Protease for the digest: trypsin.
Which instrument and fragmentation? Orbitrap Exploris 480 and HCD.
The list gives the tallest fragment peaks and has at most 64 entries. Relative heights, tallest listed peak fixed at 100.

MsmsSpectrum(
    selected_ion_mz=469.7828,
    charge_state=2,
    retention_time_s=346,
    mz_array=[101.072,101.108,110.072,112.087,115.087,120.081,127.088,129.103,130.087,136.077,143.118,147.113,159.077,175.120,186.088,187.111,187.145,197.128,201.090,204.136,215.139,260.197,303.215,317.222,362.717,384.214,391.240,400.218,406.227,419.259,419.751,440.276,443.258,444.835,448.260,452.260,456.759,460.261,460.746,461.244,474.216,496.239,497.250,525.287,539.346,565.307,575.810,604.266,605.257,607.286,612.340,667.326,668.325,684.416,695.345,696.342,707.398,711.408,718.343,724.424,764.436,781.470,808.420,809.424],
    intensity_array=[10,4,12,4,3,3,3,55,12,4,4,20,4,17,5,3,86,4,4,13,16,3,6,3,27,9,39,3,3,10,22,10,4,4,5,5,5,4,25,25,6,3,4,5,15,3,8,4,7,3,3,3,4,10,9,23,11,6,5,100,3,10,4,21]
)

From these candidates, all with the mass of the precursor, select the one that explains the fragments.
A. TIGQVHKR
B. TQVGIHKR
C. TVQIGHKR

A fits best. The matched b and y ions number 10 for A, 5 for B and 5 for C.

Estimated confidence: almost certain
Assignments: y1 (175.12), y2 (303.22), y3 (440.28), y4 (539.35), y6 (724.42), y6++ (362.72), y7++ (419.26), b2 (215.14), b4 (400.22), b7 (764.44), y6-NH3 (707.40), b2-H2O (197.13), a2 (187.15), internal-GQ (186.09), immonium Q (101.07), immonium K (101.11), immonium H (110.07), immonium R-NH3 (112.09)